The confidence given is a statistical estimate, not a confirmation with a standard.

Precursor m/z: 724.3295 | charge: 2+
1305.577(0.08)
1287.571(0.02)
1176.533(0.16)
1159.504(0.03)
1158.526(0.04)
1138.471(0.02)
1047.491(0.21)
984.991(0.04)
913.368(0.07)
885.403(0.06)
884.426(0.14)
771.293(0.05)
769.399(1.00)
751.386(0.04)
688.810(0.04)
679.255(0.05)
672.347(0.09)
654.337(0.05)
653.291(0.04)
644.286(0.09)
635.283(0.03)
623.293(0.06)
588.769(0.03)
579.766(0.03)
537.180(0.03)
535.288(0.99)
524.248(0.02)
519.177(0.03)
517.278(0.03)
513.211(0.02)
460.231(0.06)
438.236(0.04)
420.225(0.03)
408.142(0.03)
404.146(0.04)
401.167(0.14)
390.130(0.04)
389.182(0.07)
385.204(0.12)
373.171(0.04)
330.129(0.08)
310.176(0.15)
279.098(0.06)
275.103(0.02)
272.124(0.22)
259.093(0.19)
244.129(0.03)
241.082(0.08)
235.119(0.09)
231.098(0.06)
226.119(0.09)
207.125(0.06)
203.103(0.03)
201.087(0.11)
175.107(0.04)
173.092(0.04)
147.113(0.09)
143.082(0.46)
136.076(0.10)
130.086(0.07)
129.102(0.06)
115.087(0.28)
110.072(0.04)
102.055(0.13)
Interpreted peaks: {"102.055": "immonium E", "110.072": "immonium H", "115.087": "a(2)", "129.102": "y(1)-H2O", "130.086": "y(1)-NH3", "136.076": "immonium Y", "143.082": "b(2)", "147.113": "y(1)", "173.092": "internal-AE-CO", "201.087": "internal-AE", "207.125": "internal-PH-CO", "226.119": "internal-PQ", "231.098": "internal-EE-CO", "235.119": "internal-PH", "241.082": "internal-EE-H2O", "244.129": "a(3)", "259.093": "internal-EE", "272.124": "b(3)", "279.098": "internal-YD", "310.176": "y(2)", "330.129": "internal-AEE", "373.171": "a(4)", "385.204": "y(6)²⁺", "389.182": "internal-PQY", "390.130": "internal-EYD-H2O", "401.167": "b(4)", "408.142": "internal-EYD", "420.225": "y(3)-H2O", "438.236": "y(3)", "460.231": "internal-PHPQ", "513.211": "internal-YDPH", "517.278": "y(4)-H2O", "524.248": "y(8)²⁺", "535.288": "y(4)", "537.180": "internal-EEYD", "579.766": "y(9)-H2O²⁺", "588.769": "y(9)²⁺", "623.293": "internal-PHPQY", "644.286": "y(10)-H2O²⁺", "653.291": "y(10)²⁺", "672.347": "y(5)", "679.255": "b(6)", "688.810": "y(11)²⁺", "769.399": "y(6)", "884.426": "y(7)", "913.368": "b(8)", "1047.491": "y(8)", "1138.471": "b(10)", "1158.526": "y(9)-H2O", "1159.504": "y(9)-NH3", "1176.533": "y(9)", "1287.571": "y(10)-H2O", "1305.577": "y(10)"}
Putative peptide: AAEEYDPHPQYK, confident
Modifications: none; Error: +2.0 ppm; Bonds covered: 11 of 11; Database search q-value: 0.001; Source protein: Ccp84Ad (Ccp84Ad, O97061); Neutral mass: 1446.644 Da

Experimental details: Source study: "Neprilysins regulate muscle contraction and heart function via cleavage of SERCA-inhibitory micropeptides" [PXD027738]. Source species: Drosophila melanogaster. Sample details: material: third instar larvae; genotype: mef2-Gal4 > UAS-Nep4A::roGFP (muscle overexpression of GFP-tagged Nep4); treatment: bait: Nep4A::roGFP; extract: anti-GFP pull-down, on-bead tryptic digest. The digest was prepared with trypsin. Analysis was carried out on Q Exactive.